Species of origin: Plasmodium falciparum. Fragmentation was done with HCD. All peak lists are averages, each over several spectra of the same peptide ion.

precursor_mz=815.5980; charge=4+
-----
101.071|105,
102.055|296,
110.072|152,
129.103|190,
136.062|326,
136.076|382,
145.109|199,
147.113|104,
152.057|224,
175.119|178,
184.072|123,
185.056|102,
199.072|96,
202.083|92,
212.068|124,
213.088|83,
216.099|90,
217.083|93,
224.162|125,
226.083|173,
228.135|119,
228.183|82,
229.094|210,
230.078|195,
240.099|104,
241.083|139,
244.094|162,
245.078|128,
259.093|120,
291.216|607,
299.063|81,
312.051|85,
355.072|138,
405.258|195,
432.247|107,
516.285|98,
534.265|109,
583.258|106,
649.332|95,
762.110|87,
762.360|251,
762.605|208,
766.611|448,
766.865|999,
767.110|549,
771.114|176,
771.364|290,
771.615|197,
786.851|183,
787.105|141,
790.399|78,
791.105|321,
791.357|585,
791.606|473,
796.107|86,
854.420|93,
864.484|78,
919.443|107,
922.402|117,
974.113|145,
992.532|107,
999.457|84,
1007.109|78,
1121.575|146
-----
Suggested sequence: (itraq4)-LEEERS(ph)NT(ph)C(cam)EETEQVEETSNNK(itraq4)R - 0.85; else other - 0.15
Mods: an iTRAQ 4-plex tag on the N-terminus, phosphorylation on S6, phosphorylation on T8, carbamidomethylation on C9 and an iTRAQ 4-plex tag on K22 | Formula: C117[13C]6H205N37[15N]2O58P2S | Share of listed intensity explained: 24% | Bond coverage: 7 of 22 | Order taken from the database: L1-E3, E4-E10, E11-V15, T18-N21
Peak labels: 175.119 = y1, 224.162 = y2^2, 432.247 = y6^2, 992.532 = y7, 1121.575 = y8, 854.420 = y13^2, 516.285 = b3, 583.258 = b8-H3PO4^2, 791.105 = p-H3PO4^4, 101.071 = imm Q, 102.055 = imm E, 145.109 = cleaved tag, 791.357 = p-H3PO4^4 M+1, 791.606 = p-H3PO4^4 M+2